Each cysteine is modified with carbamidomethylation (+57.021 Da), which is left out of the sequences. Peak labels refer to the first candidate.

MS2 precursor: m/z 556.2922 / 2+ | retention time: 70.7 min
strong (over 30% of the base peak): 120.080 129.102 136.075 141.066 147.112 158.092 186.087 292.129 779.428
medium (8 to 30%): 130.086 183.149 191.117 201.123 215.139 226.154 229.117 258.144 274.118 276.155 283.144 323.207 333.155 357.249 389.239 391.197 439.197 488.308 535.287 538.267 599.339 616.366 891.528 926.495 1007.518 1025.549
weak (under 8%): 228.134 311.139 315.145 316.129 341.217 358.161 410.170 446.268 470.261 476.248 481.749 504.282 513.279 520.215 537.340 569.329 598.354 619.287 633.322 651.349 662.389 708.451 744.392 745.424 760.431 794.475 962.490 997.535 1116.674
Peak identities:
m/z 158.09: a(2)
m/z 120.08: F immonium
m/z 129.10: y(1)-H2O
m/z 186.09: b(2)
m/z 779.43: y(6)
m/z 292.13: YQ internal
m/z 136.08: Y immonium
m/z 147.11: y(1)
m/z 439.20: FYQ internal
m/z 389.24: y(3)
m/z 391.20: YQV internal
m/z 333.16: b(3)
m/z 926.50: y(7)
m/z 276.16: y(2)
m/z 488.31: y(4)
m/z 258.14: y(2)-H2O
m/z 130.09: y(1)-NH3
m/z 616.37: y(5)
m/z 538.27: FYQV internal
m/z 283.14: FY-CO internal
m/z 599.34: y(5)-NH3
m/z 228.13: QV internal
m/z 311.14: FY internal
m/z 316.13: b(3)-NH3
m/z 598.35: y(5)-H2O
m/z 315.15: b(3)-H2O
m/z 504.28: YQVI internal
m/z 341.22: QVI internal
m/z 997.54: y(8)
m/z 470.26: QVIE internal
Candidate: NAFYQVIEK, probability 99%
Formula: C52H78N12O15 | Monoisotopic mass: 1110.5710 Da | Precursor error: -1.0 ppm | Explained intensity: 69% | Measured neutral mass: 1110.570 Da | Residues the ladder does not order: none
Probable second peptide in the scan: VEELPPKPLEQGDETPKPPKPDPLK/5 at m/z 556.50, with b(2) 229.12, y(3) 357.25, b(3) 358.16, y(5) 569.33, y(7) 794.48, y(8) 891.53, y(10) 1116.67

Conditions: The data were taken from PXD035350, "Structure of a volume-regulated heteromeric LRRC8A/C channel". The study's record names Homo sapiens and Mus musculus. Digestion enzyme: trypsin. The instrument was Orbitrap Exploris 480.